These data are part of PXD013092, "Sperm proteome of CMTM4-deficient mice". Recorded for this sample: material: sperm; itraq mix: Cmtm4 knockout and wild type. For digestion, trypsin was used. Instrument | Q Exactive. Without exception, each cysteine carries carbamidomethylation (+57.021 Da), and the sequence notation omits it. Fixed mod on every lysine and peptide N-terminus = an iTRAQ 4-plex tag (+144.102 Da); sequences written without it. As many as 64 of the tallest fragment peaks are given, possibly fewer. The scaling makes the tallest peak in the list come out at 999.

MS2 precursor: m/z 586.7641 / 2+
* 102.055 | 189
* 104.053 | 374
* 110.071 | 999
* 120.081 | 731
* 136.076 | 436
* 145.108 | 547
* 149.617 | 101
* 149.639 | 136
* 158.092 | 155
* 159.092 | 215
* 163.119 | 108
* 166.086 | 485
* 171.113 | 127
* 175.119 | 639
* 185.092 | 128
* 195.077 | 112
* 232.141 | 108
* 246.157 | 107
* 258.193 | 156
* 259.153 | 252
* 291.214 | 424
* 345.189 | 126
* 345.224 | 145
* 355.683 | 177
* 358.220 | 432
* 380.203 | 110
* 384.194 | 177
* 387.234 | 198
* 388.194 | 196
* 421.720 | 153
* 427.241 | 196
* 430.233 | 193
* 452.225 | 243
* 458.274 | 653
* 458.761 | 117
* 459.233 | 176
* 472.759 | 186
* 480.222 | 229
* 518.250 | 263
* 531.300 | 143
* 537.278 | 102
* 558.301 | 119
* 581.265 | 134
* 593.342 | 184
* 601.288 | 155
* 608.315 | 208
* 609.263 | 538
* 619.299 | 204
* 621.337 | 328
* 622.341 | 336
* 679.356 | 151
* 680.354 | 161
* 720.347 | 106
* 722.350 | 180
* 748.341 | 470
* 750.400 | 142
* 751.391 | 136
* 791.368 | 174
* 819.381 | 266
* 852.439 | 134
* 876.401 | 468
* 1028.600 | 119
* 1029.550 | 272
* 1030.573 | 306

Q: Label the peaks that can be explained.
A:
- y1 +F, 166.09
- b1 +N, 259.15
- b2 +V, 358.22
- b3 +C, 518.25
- b4 +T, 619.30
- b5 +E, 748.34
- b6 +A, 819.38
- b7 +G, 876.40
- b4-H2O, 601.29
- a5, 720.35
- immonium E, 102.06
- immonium M, 104.05
- immonium F, 120.08
- whole tag, 145.11

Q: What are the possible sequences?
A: NVCTEAGMF (99%)